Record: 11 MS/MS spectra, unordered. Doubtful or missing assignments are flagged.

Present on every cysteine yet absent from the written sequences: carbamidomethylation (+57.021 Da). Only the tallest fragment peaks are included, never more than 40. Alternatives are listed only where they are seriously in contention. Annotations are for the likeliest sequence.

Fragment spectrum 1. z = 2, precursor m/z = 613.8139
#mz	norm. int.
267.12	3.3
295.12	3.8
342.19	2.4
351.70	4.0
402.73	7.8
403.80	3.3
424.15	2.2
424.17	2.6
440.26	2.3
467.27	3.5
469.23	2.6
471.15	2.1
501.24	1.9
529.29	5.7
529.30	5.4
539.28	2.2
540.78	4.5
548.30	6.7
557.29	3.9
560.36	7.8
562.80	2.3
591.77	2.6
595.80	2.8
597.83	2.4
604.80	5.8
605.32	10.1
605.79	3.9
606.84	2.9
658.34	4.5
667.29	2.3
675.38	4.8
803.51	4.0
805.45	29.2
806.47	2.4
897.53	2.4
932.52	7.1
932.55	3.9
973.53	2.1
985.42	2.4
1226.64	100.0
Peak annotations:
- y5, 560.36
- y6 +D, 675.38
- y8 +EK, 932.52
- y9++ +Y, 548.30
- b2 +MY, 295.12
- b3 +E, 424.15
- b5 +KD, 667.29
- b9++, 540.78
- y9-H2O++, 539.28
- a2, 267.12
- parent-H2O++, 604.80
- parent, 1226.64
First choice: MYEKDGISRK - confident
Share of listed intensity explained: 55%
Bond coverage: 6 of 9
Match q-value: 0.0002
Measured neutral mass: 1225.613 Da

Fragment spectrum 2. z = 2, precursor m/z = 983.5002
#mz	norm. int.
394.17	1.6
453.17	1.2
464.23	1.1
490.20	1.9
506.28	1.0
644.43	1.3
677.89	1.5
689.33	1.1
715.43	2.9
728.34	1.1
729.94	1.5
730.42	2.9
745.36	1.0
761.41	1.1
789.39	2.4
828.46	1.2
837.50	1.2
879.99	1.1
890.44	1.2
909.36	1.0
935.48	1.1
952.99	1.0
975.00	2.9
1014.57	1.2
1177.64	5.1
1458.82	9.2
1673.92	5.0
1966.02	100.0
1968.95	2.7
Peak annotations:
- y7, 715.43
- y10 +GEL, 1014.57
- y11 +Y, 1177.64
- y14 +PAL, 1458.82
- y16 +TN, 1673.92
- b3 +YET, 394.17
- b7, 789.39
- y16-H2O++, 828.46
- b4-H2O, 490.20
- parent-NH3++, 975.00
- parent, 1966.02
First choice: YETNPALYGELAKGQSPK - possible
Measured neutral mass: 1964.986 Da

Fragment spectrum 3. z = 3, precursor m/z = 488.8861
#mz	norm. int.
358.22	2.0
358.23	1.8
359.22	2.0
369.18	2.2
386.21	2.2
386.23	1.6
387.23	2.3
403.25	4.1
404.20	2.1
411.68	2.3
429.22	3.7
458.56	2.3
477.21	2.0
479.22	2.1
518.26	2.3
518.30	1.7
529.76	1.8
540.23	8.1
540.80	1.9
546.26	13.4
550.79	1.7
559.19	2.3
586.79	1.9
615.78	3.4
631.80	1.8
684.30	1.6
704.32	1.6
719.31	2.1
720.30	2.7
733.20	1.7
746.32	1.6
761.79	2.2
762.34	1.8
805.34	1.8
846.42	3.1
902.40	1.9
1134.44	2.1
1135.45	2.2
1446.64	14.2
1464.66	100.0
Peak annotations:
- y6++, 411.68
- y8++ +CP, 540.23
- b3 +RTQ, 386.21
- b9, 1134.44
- y3-NH3, 429.22
- b3-NH3, 369.18
- a3, 358.22
- b9 M+1, 1135.45
First choice: RTQCPSECDRR - probable
Share of listed intensity explained: 12%
Bond coverage: 3 of 10
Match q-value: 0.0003
Taxon: Arabidopsis thaliana
Measured neutral mass: 1463.636 Da

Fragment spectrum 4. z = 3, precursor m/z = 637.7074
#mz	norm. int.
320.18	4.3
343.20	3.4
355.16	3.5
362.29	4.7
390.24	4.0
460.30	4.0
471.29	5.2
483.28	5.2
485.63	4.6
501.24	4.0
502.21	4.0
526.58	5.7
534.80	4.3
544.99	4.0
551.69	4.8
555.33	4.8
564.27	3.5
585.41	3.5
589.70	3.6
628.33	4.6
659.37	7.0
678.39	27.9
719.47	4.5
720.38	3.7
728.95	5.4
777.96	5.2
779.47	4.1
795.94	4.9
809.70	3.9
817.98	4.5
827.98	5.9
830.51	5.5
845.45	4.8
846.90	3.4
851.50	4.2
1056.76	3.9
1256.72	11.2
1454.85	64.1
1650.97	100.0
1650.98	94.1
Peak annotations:
- y4, 471.29
- y12++, 678.39
- y13 +V, 1454.85
- y15 +PV, 1650.97
- y10-H2O++, 555.33
First choice: FLPVVVEASKDRVPNIK - probable
Share of listed intensity explained: 44%
Bond coverage: 4 of 16
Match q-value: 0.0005
Taxon: Arabidopsis thaliana
Measured neutral mass: 1910.100 Da

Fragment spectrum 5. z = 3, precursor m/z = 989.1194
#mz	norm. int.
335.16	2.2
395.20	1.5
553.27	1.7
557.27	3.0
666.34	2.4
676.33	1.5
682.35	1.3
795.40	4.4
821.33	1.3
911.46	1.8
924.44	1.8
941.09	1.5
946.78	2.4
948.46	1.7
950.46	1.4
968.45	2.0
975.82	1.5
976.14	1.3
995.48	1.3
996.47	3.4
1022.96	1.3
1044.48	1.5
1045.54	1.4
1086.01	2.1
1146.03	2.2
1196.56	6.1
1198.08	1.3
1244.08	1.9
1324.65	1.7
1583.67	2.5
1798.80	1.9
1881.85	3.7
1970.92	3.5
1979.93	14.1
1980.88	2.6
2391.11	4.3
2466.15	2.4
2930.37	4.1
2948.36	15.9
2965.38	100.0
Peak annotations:
- y2 +CR, 335.16
- y4 +AF, 553.27
- y5 +I, 666.34
- y6 +E, 795.40
- y7 +E, 924.44
- y8 +A, 995.48
- y12++, 682.35
- y18++, 1044.48
- y21 +TTT, 2391.11
- y24++ +GTV, 1324.65
- b7, 676.33
- b17, 1798.80
- b19 +TA, 1970.92
- y19-H2O++, 1086.01
- b6-H2O, 557.27
- b18-H2O, 1881.85
- b23-H2O++, 1198.08
- b24-H2O, 2466.15
- parent, 2965.38
First choice: ESTGTVTTTDDHIEDPVTAAEEIAFCR - probable
Share of listed intensity explained: 66%
Bond coverage: 12 of 26
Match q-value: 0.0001
Measured neutral mass: 2964.336 Da

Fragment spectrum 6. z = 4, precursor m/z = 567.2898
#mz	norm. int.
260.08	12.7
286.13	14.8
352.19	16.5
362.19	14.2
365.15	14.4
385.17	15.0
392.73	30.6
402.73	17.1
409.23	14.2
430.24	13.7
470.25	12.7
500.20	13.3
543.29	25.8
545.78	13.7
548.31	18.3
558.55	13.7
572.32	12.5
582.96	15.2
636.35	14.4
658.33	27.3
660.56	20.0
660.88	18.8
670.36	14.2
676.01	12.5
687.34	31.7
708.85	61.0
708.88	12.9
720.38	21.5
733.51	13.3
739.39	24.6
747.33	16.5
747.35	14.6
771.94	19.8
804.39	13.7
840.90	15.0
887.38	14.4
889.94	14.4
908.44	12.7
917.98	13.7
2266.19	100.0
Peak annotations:
- y4, 430.24
- y7++ +TPR, 392.73
- y9++ +WD, 543.29
- y11++ +TE, 658.33
- y12++ +T, 708.85
- b14++, 840.90
First choice: EISRNHITTEWDTPRPSAR - probable
Share of listed intensity explained: 22%
Bond coverage: 6 of 18
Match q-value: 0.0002
Measured neutral mass: 2265.130 Da

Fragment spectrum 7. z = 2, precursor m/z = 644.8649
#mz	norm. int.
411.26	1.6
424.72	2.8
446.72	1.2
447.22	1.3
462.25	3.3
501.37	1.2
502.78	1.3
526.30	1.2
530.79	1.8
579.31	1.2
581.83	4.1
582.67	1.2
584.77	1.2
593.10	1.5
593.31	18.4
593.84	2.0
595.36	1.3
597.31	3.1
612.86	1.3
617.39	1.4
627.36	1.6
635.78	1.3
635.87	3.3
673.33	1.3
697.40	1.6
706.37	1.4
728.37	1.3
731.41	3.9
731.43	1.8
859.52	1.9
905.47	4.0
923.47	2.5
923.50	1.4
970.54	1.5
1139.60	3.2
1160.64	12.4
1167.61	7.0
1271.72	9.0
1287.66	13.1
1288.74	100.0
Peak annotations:
- y6, 731.41
- y10, 1160.64
- y8-H2O, 970.54
- parent-H2O++, 635.87
First choice: KTAEKDLSIQR - possible
Measured neutral mass: 1287.715 Da

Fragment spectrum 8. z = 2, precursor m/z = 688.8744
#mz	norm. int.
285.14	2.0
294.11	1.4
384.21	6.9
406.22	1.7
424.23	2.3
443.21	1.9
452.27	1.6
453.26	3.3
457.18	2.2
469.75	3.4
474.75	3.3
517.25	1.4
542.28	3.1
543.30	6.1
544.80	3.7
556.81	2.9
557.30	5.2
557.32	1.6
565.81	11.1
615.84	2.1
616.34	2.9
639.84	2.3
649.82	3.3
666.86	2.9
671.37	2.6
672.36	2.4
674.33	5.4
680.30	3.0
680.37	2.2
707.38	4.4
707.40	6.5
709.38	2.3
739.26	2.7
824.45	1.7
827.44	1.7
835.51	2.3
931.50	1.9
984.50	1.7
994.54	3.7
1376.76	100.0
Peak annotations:
- y7, 707.38
- y11++, 565.81
- b5, 542.28
- b8 +KGP, 824.45
- y11-NH3++, 557.30
- b7-H2O, 709.38
- parent-NH3++, 680.37
First choice: VFHGTKGPTFGTK - probable
Share of listed intensity explained: 13%
Bond coverage: 4 of 12
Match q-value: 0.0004
Measured neutral mass: 1375.734 Da

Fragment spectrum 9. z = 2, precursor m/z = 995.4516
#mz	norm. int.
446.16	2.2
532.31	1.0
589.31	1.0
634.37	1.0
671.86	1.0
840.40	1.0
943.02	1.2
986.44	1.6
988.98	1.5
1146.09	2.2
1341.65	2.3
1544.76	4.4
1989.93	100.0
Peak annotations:
- y12, 1544.76
- parent-H2O++, 986.44
First choice: SEDNPLSLHCEEKFER - possible
Measured neutral mass: 1988.889 Da

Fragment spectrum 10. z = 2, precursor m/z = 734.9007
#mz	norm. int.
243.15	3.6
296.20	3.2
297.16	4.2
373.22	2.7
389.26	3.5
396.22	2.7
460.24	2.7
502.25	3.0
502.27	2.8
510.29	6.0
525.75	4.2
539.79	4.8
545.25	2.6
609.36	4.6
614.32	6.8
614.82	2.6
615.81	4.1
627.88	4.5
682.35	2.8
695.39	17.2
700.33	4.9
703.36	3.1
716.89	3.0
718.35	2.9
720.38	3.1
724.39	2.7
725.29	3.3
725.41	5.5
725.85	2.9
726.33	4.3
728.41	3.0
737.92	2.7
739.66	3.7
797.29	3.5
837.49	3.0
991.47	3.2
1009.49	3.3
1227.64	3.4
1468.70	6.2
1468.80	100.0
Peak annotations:
- y3 +PTR, 373.22
- y4 +H, 510.29
- y5 +V, 609.36
- b3 +IKF, 389.26
- b5-H2O, 614.32
- b9-H2O++, 539.79
First choice: IKFNEDLVHPTR - probable
Share of listed intensity explained: 11%
Bond coverage: 4 of 11
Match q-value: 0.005
Taxon: Arabidopsis thaliana
Measured neutral mass: 1467.787 Da

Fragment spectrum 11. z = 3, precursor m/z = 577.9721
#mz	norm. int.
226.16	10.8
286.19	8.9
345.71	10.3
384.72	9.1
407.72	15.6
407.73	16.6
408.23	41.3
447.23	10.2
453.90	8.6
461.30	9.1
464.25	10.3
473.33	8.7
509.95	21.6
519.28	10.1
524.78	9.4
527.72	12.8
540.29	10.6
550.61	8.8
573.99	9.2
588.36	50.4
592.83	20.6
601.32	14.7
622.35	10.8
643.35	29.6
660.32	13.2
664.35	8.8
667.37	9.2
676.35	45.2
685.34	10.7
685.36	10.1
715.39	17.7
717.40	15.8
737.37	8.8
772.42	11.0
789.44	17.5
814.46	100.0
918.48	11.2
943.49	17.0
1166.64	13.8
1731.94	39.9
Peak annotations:
- y4, 473.33
- y5 +D, 588.36
- y6 +E, 717.40
- y7 +P, 814.46
- y7++, 407.72
- y8 +E, 943.49
- y11++ +AGI, 592.83
- y12++ +T, 643.35
- y14+++ +KN, 509.95
- b4, 447.23
- b7 +TAG, 676.35
- b8 +I, 789.44
- b9 +E, 918.48
- y2-NH3, 286.19
- y11-H2O, 1166.64
- b6-H2O, 601.32
- b8-NH3, 772.42
- parent, 1731.94
First choice: GFKNTAGIEPEDVAKR - confident
Share of listed intensity explained: 63%
Bond coverage: 9 of 15
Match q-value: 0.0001
Measured neutral mass: 1730.894 Da

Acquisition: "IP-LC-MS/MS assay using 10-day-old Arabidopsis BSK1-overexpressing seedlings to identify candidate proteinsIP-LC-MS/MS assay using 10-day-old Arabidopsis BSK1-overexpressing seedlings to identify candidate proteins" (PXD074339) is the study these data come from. The sample analysed here came from Arabidopsis thaliana. The study seeks proteins that interact with the kinase BSK1 in Arabidopsis. Experimental condition: material: seedlings; time: 10 days; extract: anti-GFP immunoprecipitation. The peptides come from proteins digested with trypsin. Fragmentation was carried out by CID, with timsTOF Pro as the instrument.